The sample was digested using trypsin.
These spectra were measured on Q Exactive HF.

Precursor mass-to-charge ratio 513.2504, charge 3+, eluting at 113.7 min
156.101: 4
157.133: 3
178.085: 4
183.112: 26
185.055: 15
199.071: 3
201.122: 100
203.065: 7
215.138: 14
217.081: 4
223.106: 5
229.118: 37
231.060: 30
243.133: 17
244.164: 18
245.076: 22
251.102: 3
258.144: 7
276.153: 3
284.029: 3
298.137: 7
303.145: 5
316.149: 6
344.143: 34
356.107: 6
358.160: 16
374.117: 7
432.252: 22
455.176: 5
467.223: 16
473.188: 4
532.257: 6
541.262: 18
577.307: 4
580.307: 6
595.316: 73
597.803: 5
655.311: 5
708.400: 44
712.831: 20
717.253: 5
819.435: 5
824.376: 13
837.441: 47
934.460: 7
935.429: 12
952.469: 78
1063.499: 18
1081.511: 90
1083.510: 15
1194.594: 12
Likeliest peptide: IDDIEDEIYREK (almost certain)
Modifications: none
Elemental formula: C66H104N16O26
Calculated mass: 1536.7308 Da
Backbone bonds with an ion: 10 of 11
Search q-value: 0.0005
Stretches of unproven order: E11-K12
Interpreted peaks: 276.153 -> y2 +EK, 432.252 -> y3 +R, 595.316 -> y4 +Y, 708.400 -> y5 +I, 837.441 -> y6 +E, 952.469 -> y7 +D, 1081.511 -> y8 +E, 541.262 -> y8^2+, 1194.594 -> y9 +I, 597.803 -> y9^2+, 655.311 -> y10^2+ +D, 712.831 -> y11^2+ +D, 229.118 -> b2 +ID, 344.143 -> b3 +D, 258.144 -> y2-H2O, 577.307 -> y4-H2O, 819.435 -> y6-H2O, 934.460 -> y7-H2O, 935.429 -> y7-NH3, 1063.499 -> y8-H2O, 532.257 -> y8-H2O^2+, 201.122 -> a2, 316.149 -> a3, 203.065 -> int(DD-CO), 215.138 -> int(IE-CO), 217.081 -> int(ED-CO), 231.060 -> int(DD), 243.133 -> int(IE), 245.076 -> int(ED), 356.107 -> int(EDE-H2O), 358.160 -> int(DIE), 374.117 -> int(EDE), 473.188 -> int(DDIE)